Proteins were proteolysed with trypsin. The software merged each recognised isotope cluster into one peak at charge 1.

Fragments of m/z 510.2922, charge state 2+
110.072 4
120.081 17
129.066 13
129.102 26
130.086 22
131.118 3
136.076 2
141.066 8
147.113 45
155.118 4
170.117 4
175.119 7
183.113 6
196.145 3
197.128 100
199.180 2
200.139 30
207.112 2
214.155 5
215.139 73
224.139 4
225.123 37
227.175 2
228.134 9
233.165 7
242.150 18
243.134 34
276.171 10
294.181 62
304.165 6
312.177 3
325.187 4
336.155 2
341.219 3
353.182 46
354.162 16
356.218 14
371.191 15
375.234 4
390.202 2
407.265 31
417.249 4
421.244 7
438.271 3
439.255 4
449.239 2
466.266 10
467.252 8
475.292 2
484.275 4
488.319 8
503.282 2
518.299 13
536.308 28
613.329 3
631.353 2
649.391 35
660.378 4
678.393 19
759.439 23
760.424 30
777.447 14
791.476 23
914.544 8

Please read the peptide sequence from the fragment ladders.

The precursor, m/z 510.2922 with charge state 2+, has neutral mass 1018.570 Da.

In the y series, reading runs from the C-terminus and begins at water plus a proton (19.018):
y1 147.113: +128.095 = K
y2 294.181: +147.068 = F
y3 407.265: +113.084 = L/I
y4 536.308: +129.043 = E
y5 649.391: +113.083 = L/I
y6 777.447: +128.056 = Q
From the last y ion to the whole peptide (MH+): 242.13 = possibly E + L/I, or K + N (order not shown)

Take a proton (1.007) as the start and read the b series from the N-terminus:
b2 243.134: +242.127 = possibly E + L/I, or K + N (order not shown)
b3 371.191: +128.057 = Q
b4 484.275: +113.084 = L/I

Reading, N- to C-terminus: (242.127 Da)QLELFK (unresolved stretches are given as masses). Mass does not tell L from I, so L stands for either.

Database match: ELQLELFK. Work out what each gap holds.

242.127 Da is EL, whose residues add up to 242.127.
Whole peptide: calculated 1018.570 Da, measured 1018.570.

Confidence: near certain
Peak identities: y1 at 147.11, y2 at 294.18, y3 at 407.27, y4 at 536.31, y5 at 649.39, y6 at 777.45, b2 at 243.13, b3 at 371.19, b4 at 484.28, y1-H2O at 129.10, y1-NH3 at 130.09, y2-H2O at 276.17, y4-H2O at 518.30, y6-H2O at 759.44, y6-NH3 at 760.42, b2-H2O at 225.12, b3-H2O at 353.18, b3-NH3 at 354.16, b4-H2O at 466.27, b4-NH3 at 467.25, a2 at 215.14, internal LQ-CO at 214.16, internal LQ at 242.15, internal LEL at 356.22, internal ELF at 390.20, internal LELF at 503.28, imm(F) at 120.08